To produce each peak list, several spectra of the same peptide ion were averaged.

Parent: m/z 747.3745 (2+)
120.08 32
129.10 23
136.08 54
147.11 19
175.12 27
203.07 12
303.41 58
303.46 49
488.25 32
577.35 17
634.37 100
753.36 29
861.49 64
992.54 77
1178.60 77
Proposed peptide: SDIGEMNLGAALFR 99%
Formula: C64H104N18O21S
Intensity explained: 65%
Bonds covered: 7 of 13
Explained peaks: 175.12 -> y1, 577.35 -> y5, 634.37 -> y6, 861.49 -> y8, 992.54 -> y9, 1178.60 -> y11, 203.07 -> b2, 488.25 -> y9-NH3++, 120.08 -> F immonium

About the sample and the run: The sample analysed here came from Escherichia coli. Ions fragmented via HCD.